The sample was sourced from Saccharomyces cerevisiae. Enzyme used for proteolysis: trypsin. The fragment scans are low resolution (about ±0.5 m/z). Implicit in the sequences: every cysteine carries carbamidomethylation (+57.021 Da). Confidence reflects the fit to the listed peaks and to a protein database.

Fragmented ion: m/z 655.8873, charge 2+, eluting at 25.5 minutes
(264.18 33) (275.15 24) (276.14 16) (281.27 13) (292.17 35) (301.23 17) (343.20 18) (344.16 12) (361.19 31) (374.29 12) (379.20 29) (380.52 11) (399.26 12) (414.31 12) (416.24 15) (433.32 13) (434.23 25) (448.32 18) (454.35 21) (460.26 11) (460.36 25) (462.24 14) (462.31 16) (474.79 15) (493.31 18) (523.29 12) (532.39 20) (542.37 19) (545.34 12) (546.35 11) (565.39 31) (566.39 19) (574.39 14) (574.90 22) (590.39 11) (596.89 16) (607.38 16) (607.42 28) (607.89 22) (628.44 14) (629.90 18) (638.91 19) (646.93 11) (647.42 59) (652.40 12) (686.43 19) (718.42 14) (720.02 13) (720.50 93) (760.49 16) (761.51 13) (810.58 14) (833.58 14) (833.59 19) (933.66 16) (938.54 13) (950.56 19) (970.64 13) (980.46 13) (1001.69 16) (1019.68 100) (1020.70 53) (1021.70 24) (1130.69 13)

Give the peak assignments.
460.36	y4+
607.42	y5+
720.50	y6+
833.59	y7+
1019.68	y9+
292.17	b2+
379.20	b3+
938.54	b8+
590.39	y5-NH3+
1001.69	y9-H2O+
1130.69	y10-NH3+
565.39	y10-H2O++
275.15	b2-NH3+
361.19	b3-H2O+
686.43	b6-H2O+
264.18	a2+
574.39	y10++ or b5-NH3+
646.93	p-H2O++
1020.70	y9+ isotope

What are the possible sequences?
YQSVIIFSLLK, probability 0.99

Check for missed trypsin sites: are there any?
None present.

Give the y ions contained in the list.
y4, y5, y6, y7 and y9.

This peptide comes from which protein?
Calcium channel YVC1 (YVC1, Q12324), residues 92 to 102.

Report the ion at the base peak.
You are looking at y9+ at m/z 1019.68, which corresponds to the last 9 residues (SVIIFSLLK), charge 1+.